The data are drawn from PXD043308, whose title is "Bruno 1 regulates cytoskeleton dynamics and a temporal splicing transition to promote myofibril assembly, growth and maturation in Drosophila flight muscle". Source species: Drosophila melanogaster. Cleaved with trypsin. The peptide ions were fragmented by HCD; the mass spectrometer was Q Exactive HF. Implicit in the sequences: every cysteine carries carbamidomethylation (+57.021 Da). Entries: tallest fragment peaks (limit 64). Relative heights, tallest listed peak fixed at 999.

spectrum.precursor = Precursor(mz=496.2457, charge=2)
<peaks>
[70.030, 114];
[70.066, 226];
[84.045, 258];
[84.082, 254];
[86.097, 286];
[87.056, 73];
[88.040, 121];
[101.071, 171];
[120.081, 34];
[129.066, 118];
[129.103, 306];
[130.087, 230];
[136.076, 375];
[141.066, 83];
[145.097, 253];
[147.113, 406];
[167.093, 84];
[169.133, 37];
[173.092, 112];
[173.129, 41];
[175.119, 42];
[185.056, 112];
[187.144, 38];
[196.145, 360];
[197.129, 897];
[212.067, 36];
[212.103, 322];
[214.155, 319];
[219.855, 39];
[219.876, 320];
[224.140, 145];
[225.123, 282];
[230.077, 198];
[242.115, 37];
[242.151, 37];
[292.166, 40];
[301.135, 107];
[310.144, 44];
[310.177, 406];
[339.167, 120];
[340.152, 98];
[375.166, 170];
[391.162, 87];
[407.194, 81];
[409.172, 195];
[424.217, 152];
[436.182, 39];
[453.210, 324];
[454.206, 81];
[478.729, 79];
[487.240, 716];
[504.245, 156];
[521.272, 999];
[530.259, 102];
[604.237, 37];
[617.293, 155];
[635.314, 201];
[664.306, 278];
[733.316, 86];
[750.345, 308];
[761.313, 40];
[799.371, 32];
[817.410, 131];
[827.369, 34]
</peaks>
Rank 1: QLDNPNYK, 99%
Molecular formula: C43H66N12O15; Bonds covered: 6 of 7; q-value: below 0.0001; Organism: Drosophila melanogaster; Measured neutral mass: 990.477 Da
Ions assigned: 147.113 [y1 +K], 310.177 [y2 +Y], 424.217 [y3 +N], 521.272 [y4 +P], 635.314 [y5 +N], 750.345 [y6 +D], 242.151 [b2 +QL], 129.103 [y1-18], 130.087 [y1-17], 292.166 [y2-18], 407.194 [y3-17], 504.245 [y4-17], 733.316 [y6-17], 224.140 [b2-18], 225.123 [b2-17], 339.167 [b3-18], 340.152 [b3-17], 453.210 [b4-18], 664.306 [b6-18], 827.369 [b7-18], 101.071 [a1], 214.155 [a2], 487.240 [parent-18(2+)], 212.103 [int(NP)], 230.077 [int(DN)], 375.166 [int(PNY)], 70.066 [immonium P], 84.045 [immonium Q-17], 84.082 [immonium K-17], 86.097 [immonium L/I], 87.056 [immonium N], 88.040 [immonium D], 136.076 [immonium Y]